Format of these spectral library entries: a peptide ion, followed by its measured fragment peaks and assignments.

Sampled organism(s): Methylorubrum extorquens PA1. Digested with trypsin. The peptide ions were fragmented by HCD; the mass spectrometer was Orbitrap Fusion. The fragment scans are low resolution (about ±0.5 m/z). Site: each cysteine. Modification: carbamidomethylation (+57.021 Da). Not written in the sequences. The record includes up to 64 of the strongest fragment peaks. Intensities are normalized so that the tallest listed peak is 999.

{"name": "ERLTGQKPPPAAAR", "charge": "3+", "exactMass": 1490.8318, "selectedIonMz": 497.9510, "peaks": {"129.0": 297,"130.2": 30,"141.2": 44,"173.0": 42,"175.2": [61, "y1"],"181.1": 38,"195.1": 38,"213.8": 33,"240.2": 55,"243.2": 53,"256.8": 99,"291.7": [428, "y6++"],"296.2": 34,"297.2": 49,"314.1": 47,"329.4": 58,"340.4": [999, "y7++"],"341.3": 118,"375.3": 46,"388.3": [35, "y4"],"398.3": 62,"433.3": 31,"442.0": 47,"446.8": 76,"447.7": 31,"455.2": 33,"456.0": [298, "b8++"],"457.1": 37,"469.5": 46,"482.4": [43, "b4-H2O"],"485.4": [236, "y5"],"486.5": [53, "y5 isotope"],"490.4": 40,"492.0": [133, "precursor-H2O+++"],"492.8": 59,"500.5": [31, "b4"],"512.3": 74,"513.3": 39,"545.0": 56,"557.4": [65, "b5"],"574.6": 34,"575.4": 31,"576.7": 43,"582.5": [366, "y6"],"583.6": [133, "y6 isotope"],"584.8": 29,"657.5": [96, "a6"],"667.5": [34, "b6-H2O"],"679.5": [387, "y7"],"680.5": 265,"681.6": 85,"685.5": [263, "b6"],"686.5": [83, "b6 isotope"],"695.6": 30,"702.5": 107,"795.6": [33, "b7-H2O"],"796.4": 43,"810.6": 99,"811.6": 74,"812.7": 44,"813.5": [289, "b7"],"814.6": [113, "b7 isotope"],"816.8": 37,"822.0": 41}}
Estimated probability: 99%

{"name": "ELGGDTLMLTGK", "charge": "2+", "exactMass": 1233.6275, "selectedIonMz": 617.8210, "peaks": {"120.1": 105,"129.1": 198,"130.1": 92,"145.0": 269,"158.0": 106,"175.0": 89,"186.1": 139,"197.1": 540,"203.2": 90,"204.1": [313, "y2"],"215.1": [999, "a2"],"216.6": 104,"219.2": 136,"223.2": 112,"225.2": [527, "b2-H2O"],"230.1": 286,"243.1": [238, "b2"],"254.1": 180,"282.3": [136, "b3-H2O"],"305.2": [528, "y3"],"313.3": 120,"331.2": 186,"339.2": [140, "b4-H2O"],"349.7": 84,"395.2": 94,"408.2": 152,"418.4": [487, "y4"],"419.5": [93, "y4 isotope"],"454.3": [164, "b5-H2O"],"488.1": 317,"513.4": 215,"527.5": 78,"537.4": 313,"549.4": [633, "y5"],"555.3": [386, "b6-H2O"],"557.5": 95,"575.1": 195,"585.0": 88,"598.4": 89,"600.3": 143,"613.4": 80,"622.4": 121,"638.4": 81,"650.5": 396,"651.5": 119,"662.6": [283, "y6"],"663.2": 77,"676.4": 84,"682.7": 76,"688.7": 171,"690.0": 249,"714.3": 77,"727.8": 110,"753.9": 243,"763.8": [287, "y7"],"766.1": 76,"767.1": 85,"810.9": 128,"812.6": 82,"878.8": [227, "y8"],"894.6": 77,"935.6": [226, "y9"],"992.7": [470, "y10"],"993.7": [115, "y10 isotope"]}}
Estimated probability: 99%